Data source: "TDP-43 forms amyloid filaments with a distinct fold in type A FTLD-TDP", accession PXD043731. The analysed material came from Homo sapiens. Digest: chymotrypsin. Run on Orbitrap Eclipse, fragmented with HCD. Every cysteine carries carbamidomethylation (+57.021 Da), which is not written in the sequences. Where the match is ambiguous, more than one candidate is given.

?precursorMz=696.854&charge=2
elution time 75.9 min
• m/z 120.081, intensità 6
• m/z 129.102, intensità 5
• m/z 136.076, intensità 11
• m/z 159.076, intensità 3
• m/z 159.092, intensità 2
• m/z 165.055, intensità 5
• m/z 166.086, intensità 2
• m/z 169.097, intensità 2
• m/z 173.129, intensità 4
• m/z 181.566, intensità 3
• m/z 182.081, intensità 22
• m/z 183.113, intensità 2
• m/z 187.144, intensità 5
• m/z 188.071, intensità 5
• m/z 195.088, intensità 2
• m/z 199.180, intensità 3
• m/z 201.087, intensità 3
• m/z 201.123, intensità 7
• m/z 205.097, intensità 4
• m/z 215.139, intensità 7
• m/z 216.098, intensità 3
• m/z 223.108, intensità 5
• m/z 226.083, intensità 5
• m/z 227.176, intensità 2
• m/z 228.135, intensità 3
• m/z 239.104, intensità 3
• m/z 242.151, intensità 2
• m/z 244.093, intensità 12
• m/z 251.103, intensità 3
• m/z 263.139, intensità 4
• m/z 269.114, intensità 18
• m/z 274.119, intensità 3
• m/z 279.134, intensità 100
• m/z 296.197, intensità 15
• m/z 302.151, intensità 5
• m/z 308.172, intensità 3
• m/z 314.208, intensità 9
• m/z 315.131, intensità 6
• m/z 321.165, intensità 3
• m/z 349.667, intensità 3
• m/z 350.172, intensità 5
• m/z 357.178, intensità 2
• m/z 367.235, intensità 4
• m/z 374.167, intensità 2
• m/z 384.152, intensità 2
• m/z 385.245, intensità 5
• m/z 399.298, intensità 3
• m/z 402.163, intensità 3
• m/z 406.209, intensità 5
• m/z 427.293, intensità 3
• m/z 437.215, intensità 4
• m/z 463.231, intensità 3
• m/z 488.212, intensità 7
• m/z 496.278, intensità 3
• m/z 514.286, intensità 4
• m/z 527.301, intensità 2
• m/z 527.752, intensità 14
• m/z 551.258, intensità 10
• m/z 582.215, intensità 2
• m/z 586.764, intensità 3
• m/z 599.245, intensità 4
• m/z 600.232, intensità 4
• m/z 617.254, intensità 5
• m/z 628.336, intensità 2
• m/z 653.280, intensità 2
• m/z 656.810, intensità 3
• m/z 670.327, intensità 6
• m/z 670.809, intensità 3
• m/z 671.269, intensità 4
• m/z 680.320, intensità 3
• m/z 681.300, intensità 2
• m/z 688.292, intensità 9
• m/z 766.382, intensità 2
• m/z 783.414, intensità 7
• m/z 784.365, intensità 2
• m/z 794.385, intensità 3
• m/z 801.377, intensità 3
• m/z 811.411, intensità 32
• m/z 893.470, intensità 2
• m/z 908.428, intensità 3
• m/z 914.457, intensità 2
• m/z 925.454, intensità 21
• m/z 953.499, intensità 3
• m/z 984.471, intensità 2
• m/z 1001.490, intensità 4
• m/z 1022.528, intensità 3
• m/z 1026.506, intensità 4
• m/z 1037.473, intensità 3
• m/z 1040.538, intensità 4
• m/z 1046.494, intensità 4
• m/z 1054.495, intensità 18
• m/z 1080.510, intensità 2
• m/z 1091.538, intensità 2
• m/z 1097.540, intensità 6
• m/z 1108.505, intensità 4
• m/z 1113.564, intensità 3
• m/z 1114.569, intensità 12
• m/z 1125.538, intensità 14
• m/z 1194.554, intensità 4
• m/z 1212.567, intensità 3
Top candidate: ISLIAENSTNAPY - 99%
PTMs: none
Elemental formula: C61H97N15O22
Monoisotopic mass: 1391.6933 Da
Bond coverage: 6 of 12
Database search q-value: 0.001
Observed mass: 1391.693 Da
Order not fixed by the main ion series: I1-S2, A5-N10
Annotation: 182.081 (y1); 279.134 (y2); 350.172 (y3); 201.123 (b2); 314.208 (b3); 427.293 (b4); 1114.569 (b11); 183.113 (b2-H2O); 296.197 (b3-H2O); 1026.506 (b10-NH3); 1097.540 (b11-NH3); 173.129 (a2); 399.298 (a4); 315.131 (AEN internal); 374.167 (STNA internal); 385.245 (SLIA internal); 402.163 (AENS internal); 136.076 (Imm-Y)
Likely also present: HGIENFINEASY [z=2] - 195.088 (b2); 269.114 (y2); 308.172 (b3); 437.215 (b4); 551.258 (b5); 811.411 (b7); 925.454 (b8); 1054.495 (b9); 1125.538 (b10); 1212.567 (b11)